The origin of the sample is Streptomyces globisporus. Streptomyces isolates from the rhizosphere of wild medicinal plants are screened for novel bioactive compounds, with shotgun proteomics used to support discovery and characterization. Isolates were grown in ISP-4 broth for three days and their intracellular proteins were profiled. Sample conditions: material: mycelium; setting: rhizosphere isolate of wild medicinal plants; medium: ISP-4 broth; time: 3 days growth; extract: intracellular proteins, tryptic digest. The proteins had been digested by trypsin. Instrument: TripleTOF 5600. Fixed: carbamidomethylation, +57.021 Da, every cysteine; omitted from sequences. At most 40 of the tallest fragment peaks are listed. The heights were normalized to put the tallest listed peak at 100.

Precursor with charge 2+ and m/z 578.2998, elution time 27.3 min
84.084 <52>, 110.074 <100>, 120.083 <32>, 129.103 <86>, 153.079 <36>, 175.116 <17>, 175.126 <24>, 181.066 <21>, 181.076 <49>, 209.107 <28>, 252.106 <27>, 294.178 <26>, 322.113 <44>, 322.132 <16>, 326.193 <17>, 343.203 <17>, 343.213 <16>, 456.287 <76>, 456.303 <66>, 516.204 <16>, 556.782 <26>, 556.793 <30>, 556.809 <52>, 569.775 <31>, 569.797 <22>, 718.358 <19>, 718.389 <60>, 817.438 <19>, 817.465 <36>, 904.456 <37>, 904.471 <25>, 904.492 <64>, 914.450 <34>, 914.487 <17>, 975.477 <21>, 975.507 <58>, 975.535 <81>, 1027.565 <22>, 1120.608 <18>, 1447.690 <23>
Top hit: (+43.01)-HASVFDLPAR (very likely)
Mods: carbamylation on the N-terminus; Chemical formula: C51H78N16O15; Monoisotopic mass: 1154.5833 Da; Precursor mass error: +1.5 ppm; Bonds covered: 7 of 9; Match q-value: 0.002; Protein's organism: Streptomyces globisporus; Precursor neutral mass: 1154.585 Da; Residues the ladder does not order: F5-D6, P8-A9
Identified fragments: y(1) 175.12; y(3) 343.21; y(4) 456.29; y(6) 718.39; y(7) 817.47; y(8) 904.49; y(9) 975.54; b(2) 252.11; a(1) 153.08; precursor-NH3++ 569.78; H immonium 110.07; F immonium 120.08